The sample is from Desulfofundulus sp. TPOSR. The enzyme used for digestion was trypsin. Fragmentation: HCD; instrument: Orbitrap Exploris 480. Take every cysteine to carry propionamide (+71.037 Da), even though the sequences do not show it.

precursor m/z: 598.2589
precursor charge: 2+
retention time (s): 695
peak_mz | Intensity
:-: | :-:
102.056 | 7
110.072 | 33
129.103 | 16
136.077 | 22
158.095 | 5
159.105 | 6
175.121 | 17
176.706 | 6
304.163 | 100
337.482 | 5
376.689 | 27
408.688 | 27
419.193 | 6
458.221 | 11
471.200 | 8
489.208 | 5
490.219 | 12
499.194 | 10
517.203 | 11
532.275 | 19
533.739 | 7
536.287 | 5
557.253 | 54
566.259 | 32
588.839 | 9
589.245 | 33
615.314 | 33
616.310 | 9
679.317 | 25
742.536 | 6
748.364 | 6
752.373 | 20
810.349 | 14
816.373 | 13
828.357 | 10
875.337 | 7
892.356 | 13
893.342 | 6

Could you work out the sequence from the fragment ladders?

The neutral mass of the precursor (m/z 598.2589, 2+) is 1194.503 Da.

Beginning at water plus a proton (19.018), read the y ions from the C-terminus:
y1 175.121: +156.103 = R
y2 304.163: +129.042 = E
y3 419.193: +115.030 = D
y4 532.275: +113.082 = L/I
y5 679.317: +147.042 = M(+15.99)
y6 816.373: +137.056 = H
Remaining mass between the last y ion and MH+: 379.14 = an unassigned stretch

Reading from the N-terminal end, the b series starts at a proton (1.007):
b 517.203: +516.196 = an unassigned stretch
b 892.356: +375.153 = an unassigned stretch
MH+ less water exceeds the last b ion by 285.14, corresponding to a gap (could be E + R, or V + W, in either order)

Combined: [379.14 Da]HM(+15.99)LDER. These steps give only the mass of each gap. Any L could be I.

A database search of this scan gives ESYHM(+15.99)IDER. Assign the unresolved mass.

379.14 Da is ESY, whose residues add up to 379.138.
Total: 1194.498 Da calculated, 1194.503 Da from the precursor.

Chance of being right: 99%
Fragment assignments:
a1	102.056
imm(H)	110.072
imm(Y)	136.077
y1-17	158.095
y1	175.121
y2	304.163
y6-64(2+)	376.689
y6(2+)	408.688
y3	419.193
y7-64(2+)	458.221
y7(2+)	490.219
b4-18	499.194
b4	517.203
y4	532.275
y8(2+)	533.739
parent-64(2+)	566.259
parent-18(2+)	589.245
y5-64	615.314
y5	679.317
y6-64	752.373
y6	816.373
b7-64	828.357
b7	892.356